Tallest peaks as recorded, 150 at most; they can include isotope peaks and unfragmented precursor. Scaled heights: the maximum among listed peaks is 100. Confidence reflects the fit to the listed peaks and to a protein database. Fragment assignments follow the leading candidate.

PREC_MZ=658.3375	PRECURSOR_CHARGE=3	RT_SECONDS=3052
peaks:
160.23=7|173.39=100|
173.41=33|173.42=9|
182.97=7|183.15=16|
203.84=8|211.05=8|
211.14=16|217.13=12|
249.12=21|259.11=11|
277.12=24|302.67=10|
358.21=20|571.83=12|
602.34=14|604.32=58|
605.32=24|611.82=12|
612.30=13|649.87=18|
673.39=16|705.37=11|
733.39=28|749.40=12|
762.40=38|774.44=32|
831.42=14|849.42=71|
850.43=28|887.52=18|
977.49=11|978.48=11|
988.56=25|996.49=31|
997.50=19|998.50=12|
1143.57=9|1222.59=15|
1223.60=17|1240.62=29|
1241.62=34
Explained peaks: PL-CO internal at 183.15, PL internal at 211.14, a(2) at 249.12, b(2)-H2O at 259.11, b(2) at 277.12, y(5)++ at 302.67, PLF internal at 358.21, PLFPF internal at 602.34, y(5) at 604.32, y(5) M+1 at 605.32, y(11)-H2O++ at 611.82, y(11)-NH3++ at 612.30, y(6) at 705.37, b(6) at 733.39, PLFPFF internal at 749.40, y(7) at 762.40, y(8)-H2O at 831.42, y(8) at 849.42, y(8) M+1 at 850.43, y(9) at 996.49, y(9) M+1 at 997.50, y(9) M+2 at 998.50, y(10) at 1143.57, y(11)-H2O at 1222.59, y(11)-NH3 at 1223.60, y(11) at 1240.62, y(11) M+1 at 1241.62
Match: EFVPLFPFFSGTPNAFR
Chance of being right: 99%
Modified residues: none | Formula: C98H133N21O23 | Calculated monoisotopic mass: 1971.9883 Da | Mass error: +1.2 ppm | Intensity explained: 65% | Bonds covered: 8 of 16 | Organism: Ferrimicrobium acidiphilum | Precursor neutral mass: 1971.991 Da | Order not fixed by the main ion series: E1-F2, V3-F6, P13-R17

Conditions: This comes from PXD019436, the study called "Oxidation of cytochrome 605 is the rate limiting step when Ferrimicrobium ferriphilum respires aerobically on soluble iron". organism=Ferrimicrobium acidiphilum DSM 19497. Sample conditions: run type: fraction series; strain: DSM 19497; material: cells; fraction: basic reverse phase fraction 08. The proteins had been digested by trypsin. These are HCD spectra acquired on Orbitrap Fusion.